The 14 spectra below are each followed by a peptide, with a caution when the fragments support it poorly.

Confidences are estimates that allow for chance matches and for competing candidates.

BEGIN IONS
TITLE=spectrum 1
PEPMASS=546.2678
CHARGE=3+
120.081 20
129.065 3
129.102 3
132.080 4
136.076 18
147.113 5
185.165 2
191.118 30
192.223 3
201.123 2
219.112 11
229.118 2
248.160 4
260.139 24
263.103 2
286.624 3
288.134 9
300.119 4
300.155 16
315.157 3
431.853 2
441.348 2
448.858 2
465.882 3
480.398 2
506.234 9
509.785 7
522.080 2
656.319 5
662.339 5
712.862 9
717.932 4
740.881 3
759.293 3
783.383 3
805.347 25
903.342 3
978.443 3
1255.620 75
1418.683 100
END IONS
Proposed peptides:
- AFYPEEISSMVLTK with a sodium ion in place of a proton (+21.982 Da); the site is not settled (40%)
- something else (60%)
Precursor neutral mass: 1635.782 Da
Peak annotations: [(120.08, "Imm-F"), (129.10, "y1-H2O"), (136.08, "Imm-Y"), (147.11, "y1"), (191.12, "a2"), (201.12, "IS internal"), (219.11, "b2"), (248.16, "y2"), (759.29, "b6"), (783.38, "y13++"), (1255.62, "y11"), (1418.68, "y12")]

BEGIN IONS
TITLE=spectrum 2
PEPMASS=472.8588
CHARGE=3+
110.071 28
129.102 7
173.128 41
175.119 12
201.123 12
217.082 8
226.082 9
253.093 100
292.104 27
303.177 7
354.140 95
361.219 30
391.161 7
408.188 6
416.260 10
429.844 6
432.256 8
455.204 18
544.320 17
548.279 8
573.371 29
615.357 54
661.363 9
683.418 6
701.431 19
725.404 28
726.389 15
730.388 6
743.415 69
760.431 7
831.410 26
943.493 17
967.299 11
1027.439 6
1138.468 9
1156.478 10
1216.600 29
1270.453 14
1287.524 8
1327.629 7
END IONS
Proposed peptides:
- EMEAELEDERK and a calcium ion in place of two protons (+37.947 Da), position not fixed by the fragments (40%)
- something else (60%)
Precursor neutral mass: 1415.555 Da
Peak annotations: [(129.10, "y1-H2O"), (429.84, "y10+++"), (432.26, "y3"), (967.30, "b8-H2O"), (1027.44, "y8"), (1138.47, "y9-H2O"), (1156.48, "y9"), (1270.45, "b10"), (1287.52, "y10")]

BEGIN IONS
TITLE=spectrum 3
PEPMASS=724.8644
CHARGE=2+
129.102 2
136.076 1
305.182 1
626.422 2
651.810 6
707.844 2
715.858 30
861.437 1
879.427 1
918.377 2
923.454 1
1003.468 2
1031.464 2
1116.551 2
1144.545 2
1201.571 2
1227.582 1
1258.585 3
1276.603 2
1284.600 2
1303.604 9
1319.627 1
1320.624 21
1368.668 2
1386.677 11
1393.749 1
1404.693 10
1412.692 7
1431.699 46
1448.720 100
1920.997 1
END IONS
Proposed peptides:
- QLFHPEQLITGK + a calcium ion in place of two protons (+37.947 Da) (site open) (30%)
- QIFHPEQLITGK and a calcium ion in place of two protons (+37.947 Da), position not fixed by the fragments (10%)
- something else (60%)
The I/L forms fit the peaks equally well.
Precursor neutral mass: 1447.714 Da
Peak annotations (best match): [(129.10, "y1-H2O"), (305.18, "y3"), (651.81, "b11++"), (715.86, "prec-H2O++"), (918.38, "b7"), (923.45, "y8"), (1003.47, "a8"), (1031.46, "b8"), (1116.55, "a9"), (1144.55, "b9"), (1227.58, "b10-H2O"), (1284.60, "b11-H2O"), (1448.72, "prec")]

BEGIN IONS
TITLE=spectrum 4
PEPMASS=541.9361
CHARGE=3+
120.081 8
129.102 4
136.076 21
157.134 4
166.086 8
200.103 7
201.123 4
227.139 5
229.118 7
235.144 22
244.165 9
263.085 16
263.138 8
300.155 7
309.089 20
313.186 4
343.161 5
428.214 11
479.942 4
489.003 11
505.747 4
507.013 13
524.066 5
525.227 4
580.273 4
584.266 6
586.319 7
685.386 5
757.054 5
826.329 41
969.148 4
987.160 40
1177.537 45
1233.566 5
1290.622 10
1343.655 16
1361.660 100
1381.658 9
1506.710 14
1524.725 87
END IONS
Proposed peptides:
- VYALPEDLVEVNPK + a calcium ion in place of two protons (+37.947 Da) (site open) (90%)
Organism: Homo sapiens; Precursor neutral mass: 1622.786 Da
Peak annotations: [(129.10, "y1-H2O"), (136.08, "Imm-Y"), (201.12, "VE-CO internal"), (227.14, "y2-NH3"), (229.12, "VE internal"), (235.14, "a2"), (244.17, "y2"), (263.14, "b2"), (343.16, "EVN internal"), (580.27, "y10-H2O++"), (586.32, "y5"), (685.39, "y6"), (826.33, "b7"), (1177.54, "y10"), (1290.62, "y11"), (1343.66, "y12-H2O"), (1361.66, "y12"), (1506.71, "y13-H2O"), (1524.73, "y13")]

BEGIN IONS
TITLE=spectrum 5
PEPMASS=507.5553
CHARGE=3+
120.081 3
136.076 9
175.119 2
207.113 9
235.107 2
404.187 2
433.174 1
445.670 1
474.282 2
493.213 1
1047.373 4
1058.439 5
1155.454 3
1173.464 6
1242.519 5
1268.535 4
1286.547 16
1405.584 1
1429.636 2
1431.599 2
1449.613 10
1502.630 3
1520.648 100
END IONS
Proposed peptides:
- AYLDGTC(+57.02)VEWLR plus a calcium ion in place of two protons (+37.947 Da), site not determined (40%)
- something else (60%)
Precursor neutral mass: 1519.644 Da
Peak annotations: [(136.08, "Imm-Y"), (175.12, "y1"), (207.11, "a2"), (235.11, "b2"), (474.28, "y3"), (1047.37, "b9"), (1155.45, "y9-H2O"), (1173.46, "y9"), (1268.54, "y10-H2O"), (1286.55, "y10"), (1431.60, "y11-H2O"), (1449.61, "y11"), (1520.65, "prec")]

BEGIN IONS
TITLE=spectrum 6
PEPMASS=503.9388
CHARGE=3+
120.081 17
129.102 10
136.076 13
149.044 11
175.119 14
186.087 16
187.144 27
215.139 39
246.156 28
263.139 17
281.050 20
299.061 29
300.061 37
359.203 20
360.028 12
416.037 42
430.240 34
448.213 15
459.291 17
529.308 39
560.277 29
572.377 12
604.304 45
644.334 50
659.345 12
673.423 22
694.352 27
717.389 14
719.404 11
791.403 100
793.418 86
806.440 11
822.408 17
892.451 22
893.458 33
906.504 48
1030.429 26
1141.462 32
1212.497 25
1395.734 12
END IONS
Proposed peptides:
- SQIHDIVLVGGS(+27.99)TR (20%)
- SQIHDIVLVGGST(+27.99)R (20%)
- something else (60%)
These differ only in where the modification sits.
Precursor neutral mass: 1508.795 Da
Peak annotations (best match): [(175.12, "y1"), (448.21, "y4"), (604.30, "y6"), (659.35, "b13-H2O++"), (694.35, "b6"), (717.39, "y7"), (793.42, "b7"), (906.50, "b8")]

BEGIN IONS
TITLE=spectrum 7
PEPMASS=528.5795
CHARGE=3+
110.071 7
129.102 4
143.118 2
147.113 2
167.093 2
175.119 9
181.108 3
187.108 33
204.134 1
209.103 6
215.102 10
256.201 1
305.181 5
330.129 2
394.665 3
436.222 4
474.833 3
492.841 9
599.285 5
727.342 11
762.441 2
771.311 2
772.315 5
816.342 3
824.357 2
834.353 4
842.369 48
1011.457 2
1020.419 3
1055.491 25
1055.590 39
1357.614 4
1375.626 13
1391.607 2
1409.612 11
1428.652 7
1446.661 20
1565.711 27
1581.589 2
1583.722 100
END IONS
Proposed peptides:
- HALLEADVAAHQDR + a calcium ion in place of two protons (+37.947 Da) (site open) (25%)
- something else (75%)
Precursor neutral mass: 1582.717 Da
Peak annotations: [(110.07, "Imm-H"), (175.12, "y1"), (181.11, "a2"), (209.10, "b2"), (816.34, "y7-H2O"), (834.35, "y7"), (1020.42, "y9"), (1357.61, "y12-H2O"), (1375.63, "y12"), (1391.61, "b13-H2O"), (1409.61, "b13"), (1428.65, "y13-H2O"), (1446.66, "y13"), (1583.72, "prec")]

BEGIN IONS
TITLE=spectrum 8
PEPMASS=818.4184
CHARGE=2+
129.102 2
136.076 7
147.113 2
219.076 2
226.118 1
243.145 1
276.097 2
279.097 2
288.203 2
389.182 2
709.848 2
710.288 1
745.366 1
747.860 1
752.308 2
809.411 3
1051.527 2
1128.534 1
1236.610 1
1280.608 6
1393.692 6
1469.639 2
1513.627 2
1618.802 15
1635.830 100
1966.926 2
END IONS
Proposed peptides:
- NKLNDLEEALQQAK and a sodium ion in place of a proton (+21.982 Da), position not fixed by the fragments (40%)
- something else (60%)
Precursor neutral mass: 1634.822 Da
Peak annotations: [(129.10, "y1-H2O"), (147.11, "y1"), (226.12, "b2-NH3"), (243.15, "b2"), (709.85, "b12++"), (745.37, "b13++"), (809.41, "y7"), (1280.61, "y11"), (1393.69, "y12"), (1635.83, "prec")]

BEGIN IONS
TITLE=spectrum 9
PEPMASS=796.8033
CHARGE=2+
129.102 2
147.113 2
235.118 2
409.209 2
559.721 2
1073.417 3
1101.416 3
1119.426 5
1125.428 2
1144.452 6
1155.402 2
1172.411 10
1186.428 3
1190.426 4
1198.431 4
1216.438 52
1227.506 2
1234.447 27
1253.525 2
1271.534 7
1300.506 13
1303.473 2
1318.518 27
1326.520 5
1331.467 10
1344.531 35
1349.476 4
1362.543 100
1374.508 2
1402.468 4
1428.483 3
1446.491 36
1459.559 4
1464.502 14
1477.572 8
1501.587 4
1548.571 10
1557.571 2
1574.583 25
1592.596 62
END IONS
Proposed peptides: unassigned
Precursor neutral mass: 1591.592 Da

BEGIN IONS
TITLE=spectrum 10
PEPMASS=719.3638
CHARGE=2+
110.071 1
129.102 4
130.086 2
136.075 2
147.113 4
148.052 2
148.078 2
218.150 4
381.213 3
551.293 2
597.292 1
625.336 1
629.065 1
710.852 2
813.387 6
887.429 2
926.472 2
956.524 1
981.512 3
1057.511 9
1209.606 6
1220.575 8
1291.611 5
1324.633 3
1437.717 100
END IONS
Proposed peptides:
- LDH(+57.02)KFDLMYAK (55%)
- LDHK(+57.02)FDLMYAK (20%)
- something else (25%)
These differ only in where the modification sits.
Precursor neutral mass: 1436.713 Da
Peak annotations (best match): [(110.07, "Imm-H"), (129.10, "y1-H2O"), (130.09, "y1-NH3"), (136.08, "Imm-Y"), (147.11, "y1"), (218.15, "y2"), (381.21, "y3"), (551.29, "b4"), (625.34, "y5"), (710.85, "prec-NH3++"), (813.39, "b6"), (887.43, "y7"), (926.47, "b7"), (1057.51, "b8"), (1209.61, "y9"), (1220.58, "b9"), (1291.61, "b10"), (1324.63, "y10"), (1437.72, "prec")]

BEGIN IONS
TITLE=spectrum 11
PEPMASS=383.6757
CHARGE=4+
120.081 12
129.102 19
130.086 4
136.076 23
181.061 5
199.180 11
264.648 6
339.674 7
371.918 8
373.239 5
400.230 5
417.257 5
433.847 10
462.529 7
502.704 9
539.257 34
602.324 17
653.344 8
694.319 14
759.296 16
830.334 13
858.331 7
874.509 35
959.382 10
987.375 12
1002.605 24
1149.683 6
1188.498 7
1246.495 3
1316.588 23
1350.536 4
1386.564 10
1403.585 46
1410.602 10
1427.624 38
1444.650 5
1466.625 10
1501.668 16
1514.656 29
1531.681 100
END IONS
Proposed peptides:
- SQYEQLAEQNRK, carrying a calcium ion in place of two protons (+37.947 Da) at an undetermined site (40%)
- something else (60%)
Precursor neutral mass: 1530.674 Da
Peak annotations: [(129.10, "y1-H2O"), (130.09, "y1-NH3"), (136.08, "Imm-Y"), (264.65, "y4-NH3++"), (400.23, "y3-NH3"), (417.26, "y3"), (830.33, "a7"), (858.33, "b7"), (959.38, "a8"), (987.38, "b8"), (1316.59, "y10"), (1427.62, "y11-NH3"), (1444.65, "y11"), (1531.68, "prec")]

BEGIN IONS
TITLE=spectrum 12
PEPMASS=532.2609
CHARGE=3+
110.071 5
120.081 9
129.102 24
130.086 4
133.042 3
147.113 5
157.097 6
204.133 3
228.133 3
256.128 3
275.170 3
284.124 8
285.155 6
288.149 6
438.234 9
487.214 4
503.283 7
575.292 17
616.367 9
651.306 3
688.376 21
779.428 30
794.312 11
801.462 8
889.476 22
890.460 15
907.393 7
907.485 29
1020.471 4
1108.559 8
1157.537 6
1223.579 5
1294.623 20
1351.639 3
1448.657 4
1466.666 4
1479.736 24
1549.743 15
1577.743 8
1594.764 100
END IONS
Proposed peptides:
- (+57.02)-DKADFC(+57.02)IIHYAGK (40%)
- DK(+57.02)ADFC(+57.02)IIHYAGK (20%)
- D(+57.02)KADFC(+57.02)IIHYAGK (10%)
- something else (30%)
These differ only in where the modification sits.
Precursor neutral mass: 1593.761 Da
Peak annotations (best match): [(110.07, "Imm-H"), (120.08, "Imm-F"), (129.10, "y1-H2O"), (130.09, "y1-NH3"), (133.04, "Imm-C(cam)"), (147.11, "y1"), (204.13, "y2"), (275.17, "y3"), (284.12, "b2-NH3"), (288.15, "y5++"), (438.23, "y4"), (487.21, "b4"), (575.29, "y5"), (688.38, "y6"), (794.31, "b6"), (801.46, "y7"), (907.39, "b7"), (1020.47, "b8"), (1108.56, "y9"), (1157.54, "b9"), (1223.58, "y10"), (1294.62, "y11"), (1448.66, "b12"), (1594.76, "prec")]

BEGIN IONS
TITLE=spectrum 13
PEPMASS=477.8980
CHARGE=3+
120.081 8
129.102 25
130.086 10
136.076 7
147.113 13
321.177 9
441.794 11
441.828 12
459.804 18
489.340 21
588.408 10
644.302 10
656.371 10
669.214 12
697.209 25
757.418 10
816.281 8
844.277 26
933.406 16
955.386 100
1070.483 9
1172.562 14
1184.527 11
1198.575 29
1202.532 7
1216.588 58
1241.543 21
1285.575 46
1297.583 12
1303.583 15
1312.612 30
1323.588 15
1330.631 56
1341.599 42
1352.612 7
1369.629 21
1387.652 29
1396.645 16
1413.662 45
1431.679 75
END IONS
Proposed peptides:
- TNAENEFVTIKK + a calcium ion in place of two protons (+37.947 Da) (site open) (90%)
Organism: Homo sapiens; Precursor neutral mass: 1430.672 Da
Peak annotations: [(120.08, "Imm-F"), (129.10, "y1-H2O"), (130.09, "y1-NH3"), (147.11, "y1"), (489.34, "y4"), (588.41, "y5"), (669.21, "a6"), (697.21, "b6"), (816.28, "a7"), (844.28, "b7"), (1198.58, "y10-H2O"), (1216.59, "y10"), (1285.58, "b11"), (1312.61, "y11-H2O"), (1330.63, "y11"), (1431.68, "prec")]

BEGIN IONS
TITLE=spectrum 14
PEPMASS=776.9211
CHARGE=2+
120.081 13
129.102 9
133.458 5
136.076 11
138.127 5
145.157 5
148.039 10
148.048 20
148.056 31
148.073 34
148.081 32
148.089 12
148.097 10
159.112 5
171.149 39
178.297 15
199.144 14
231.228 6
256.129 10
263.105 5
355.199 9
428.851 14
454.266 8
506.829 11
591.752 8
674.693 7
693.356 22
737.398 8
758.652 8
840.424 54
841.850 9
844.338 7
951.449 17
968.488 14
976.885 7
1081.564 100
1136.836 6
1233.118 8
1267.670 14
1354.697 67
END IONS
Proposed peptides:
- VVSSVLQFGNIS(+27.99)FK (35%)
- something else (65%)
Precursor neutral mass: 1551.828 Da
Peak annotations: [(120.08, "Imm-F"), (129.10, "y1-H2O"), (171.15, "a2"), (199.14, "b2"), (355.20, "b4-H2O"), (454.27, "b5-H2O"), (693.36, "y6"), (840.42, "y7"), (951.45, "y8-NH3"), (968.49, "y8"), (1081.56, "y9"), (1267.67, "y11"), (1354.70, "y12")]

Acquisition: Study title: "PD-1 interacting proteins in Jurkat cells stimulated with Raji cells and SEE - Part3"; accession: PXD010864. The sample derives from Homo sapiens. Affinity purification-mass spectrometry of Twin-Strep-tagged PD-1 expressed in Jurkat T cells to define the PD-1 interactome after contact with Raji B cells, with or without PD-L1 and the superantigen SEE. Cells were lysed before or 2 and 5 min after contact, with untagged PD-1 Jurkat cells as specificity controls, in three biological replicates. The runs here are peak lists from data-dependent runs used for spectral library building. The enzyme used for digestion was trypsin. Note that the instrument was Orbitrap Fusion Lumos. Where isotope peaks gave a fragment's charge, it was converted to its singly charged m/z.